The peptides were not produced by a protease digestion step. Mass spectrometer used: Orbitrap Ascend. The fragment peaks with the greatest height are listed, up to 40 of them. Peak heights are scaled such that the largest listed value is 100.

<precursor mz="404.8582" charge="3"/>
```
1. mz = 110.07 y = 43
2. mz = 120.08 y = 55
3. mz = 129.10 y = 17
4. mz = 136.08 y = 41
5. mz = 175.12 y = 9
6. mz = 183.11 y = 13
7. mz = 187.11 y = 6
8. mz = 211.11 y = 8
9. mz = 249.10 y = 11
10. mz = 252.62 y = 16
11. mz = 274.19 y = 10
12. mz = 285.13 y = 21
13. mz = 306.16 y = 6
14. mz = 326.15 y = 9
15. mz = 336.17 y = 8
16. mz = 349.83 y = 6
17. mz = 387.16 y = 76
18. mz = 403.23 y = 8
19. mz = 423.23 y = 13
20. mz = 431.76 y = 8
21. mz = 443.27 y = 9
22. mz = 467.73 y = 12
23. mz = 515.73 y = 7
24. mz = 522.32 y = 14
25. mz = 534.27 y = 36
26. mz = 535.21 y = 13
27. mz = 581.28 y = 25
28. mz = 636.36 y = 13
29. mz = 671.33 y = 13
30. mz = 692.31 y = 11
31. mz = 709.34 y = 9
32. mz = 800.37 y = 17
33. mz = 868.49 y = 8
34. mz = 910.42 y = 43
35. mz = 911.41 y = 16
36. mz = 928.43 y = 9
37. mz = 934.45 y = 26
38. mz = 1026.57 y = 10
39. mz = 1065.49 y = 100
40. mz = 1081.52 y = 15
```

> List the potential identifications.
FHQEHEVRM
Posterior probability: 99%

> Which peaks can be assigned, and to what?
306.16 (y2), 534.27 (y4), 671.33 (y5), 336.17 (y5 2+), 800.37 (y6), 928.43 (y7), 1065.49 (y8), 285.13 (b2), 910.42 (y7-H2O), 911.41 (y7-NH3), 110.07 (immonium H), 120.08 (immonium F)

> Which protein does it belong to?
SUN domain-containing protein 1 (SUN1, O94901), residues 427 to 435.

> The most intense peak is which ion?
It is y8 at m/z 1065.49: the last 8 residues (HQEHEVRM), charge 1+.

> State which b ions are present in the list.
b2.

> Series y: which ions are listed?
y2, y4, y5, y6, y7 and y8.